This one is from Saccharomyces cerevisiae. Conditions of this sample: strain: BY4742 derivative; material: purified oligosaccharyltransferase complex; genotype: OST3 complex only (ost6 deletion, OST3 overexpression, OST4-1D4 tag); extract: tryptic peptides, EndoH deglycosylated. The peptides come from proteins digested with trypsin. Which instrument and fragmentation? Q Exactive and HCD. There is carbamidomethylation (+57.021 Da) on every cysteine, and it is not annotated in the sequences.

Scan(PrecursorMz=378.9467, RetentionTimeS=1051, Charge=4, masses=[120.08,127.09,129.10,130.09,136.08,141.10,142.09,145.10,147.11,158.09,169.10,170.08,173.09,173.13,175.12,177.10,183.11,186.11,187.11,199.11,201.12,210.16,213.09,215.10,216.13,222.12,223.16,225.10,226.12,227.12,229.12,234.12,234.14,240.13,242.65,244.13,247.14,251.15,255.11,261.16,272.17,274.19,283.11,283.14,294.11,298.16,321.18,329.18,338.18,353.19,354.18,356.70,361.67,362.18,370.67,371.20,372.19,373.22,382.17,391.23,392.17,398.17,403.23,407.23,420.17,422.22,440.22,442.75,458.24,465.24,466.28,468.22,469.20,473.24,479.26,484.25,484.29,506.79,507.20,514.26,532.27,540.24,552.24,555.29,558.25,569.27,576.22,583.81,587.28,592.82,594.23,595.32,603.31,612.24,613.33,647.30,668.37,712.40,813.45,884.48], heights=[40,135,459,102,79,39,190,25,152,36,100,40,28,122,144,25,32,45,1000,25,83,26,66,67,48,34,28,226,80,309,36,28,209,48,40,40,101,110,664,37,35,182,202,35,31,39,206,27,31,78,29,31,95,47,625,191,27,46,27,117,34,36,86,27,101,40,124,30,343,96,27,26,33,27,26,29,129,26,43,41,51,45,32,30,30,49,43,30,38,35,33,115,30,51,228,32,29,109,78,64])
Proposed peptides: {"DVNGDKATVELHSK": 0.99}
Modified residues: none | Precursor mass error: -0.2 ppm | Share of listed intensity explained: 36% | Bonds covered: 11 of 13 | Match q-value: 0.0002 | Measured neutral mass: 1511.758 Da
Explained peaks: y1-H2O = 129.10 | y1-NH3 = 130.09 | y1 = 147.11 | y3-H2O^2+ = 177.10 | y3^2+ = 186.11 | a2 = 187.11 | b2 = 215.10 | y2-H2O = 216.13 | y2 = 234.14 | y4^2+ = 242.65 | y5-H2O^2+ = 298.16 | int LHS = 338.18 | y3-H2O = 353.19 | y3-NH3 = 354.18 | y6^2+ = 356.70 | y3 = 371.20 | int GDKA = 372.19 | y7^2+ = 407.23 | y8^2+ = 442.75 | y4-H2O = 466.28 | int VELH = 479.26 | y4 = 484.29 | y9^2+ = 506.79 | y11-H2O^2+ = 583.81 | y11^2+ = 592.82 | y5-H2O = 595.32 | y5 = 613.33 | y6 = 712.40 | y7 = 813.45 | y8 = 884.48